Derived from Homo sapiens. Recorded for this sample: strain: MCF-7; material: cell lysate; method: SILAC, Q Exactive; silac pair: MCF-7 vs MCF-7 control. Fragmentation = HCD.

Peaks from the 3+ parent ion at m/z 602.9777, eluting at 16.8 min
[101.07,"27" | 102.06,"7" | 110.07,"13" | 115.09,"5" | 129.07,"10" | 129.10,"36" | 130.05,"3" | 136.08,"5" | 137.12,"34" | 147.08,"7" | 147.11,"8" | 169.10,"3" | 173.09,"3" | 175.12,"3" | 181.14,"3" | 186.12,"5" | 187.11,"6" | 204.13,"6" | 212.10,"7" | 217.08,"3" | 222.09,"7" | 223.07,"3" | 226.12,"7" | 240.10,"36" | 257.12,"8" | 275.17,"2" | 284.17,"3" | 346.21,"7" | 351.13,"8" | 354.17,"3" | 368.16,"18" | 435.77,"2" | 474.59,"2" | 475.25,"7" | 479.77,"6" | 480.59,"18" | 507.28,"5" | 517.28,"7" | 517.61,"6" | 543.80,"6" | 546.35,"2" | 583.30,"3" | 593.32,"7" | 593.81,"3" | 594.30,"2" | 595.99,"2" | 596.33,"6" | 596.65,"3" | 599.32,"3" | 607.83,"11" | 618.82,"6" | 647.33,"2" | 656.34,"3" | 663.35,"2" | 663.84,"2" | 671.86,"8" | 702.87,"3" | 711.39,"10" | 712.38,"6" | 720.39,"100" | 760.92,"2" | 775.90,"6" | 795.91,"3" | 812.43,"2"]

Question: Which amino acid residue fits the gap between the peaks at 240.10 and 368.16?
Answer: Gap of 128.06 observed, consistent with residue mass 128.06 for glutamine (Q).

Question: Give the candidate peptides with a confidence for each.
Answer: (pyro)-QQQPQQQRGAAKEAAGK
How sure: 99%

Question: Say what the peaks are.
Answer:
147.11,y1
204.13,y2
275.17,y3
346.21,y4
475.25,y5
479.77,y10++
543.80,y11++
607.83,y12++
671.86,y13++
720.39,y14++
480.59,y14+++
240.10,b2
368.16,b3
129.10,y1-H2O
186.12,y2-H2O
187.11,y2-NH3
599.32,y12-NH3++
663.35,y13-NH3++
711.39,y14-H2O++
775.90,y15-NH3++
222.09,b2-H2O
223.07,b2-NH3
351.13,b3-NH3
212.10,a2
129.07,GA internal
226.12,QP internal
257.12,QQ internal
354.17,QQP internal
101.07,Imm-Q
102.06,Imm-E
663.84,y13-NH3++ M+1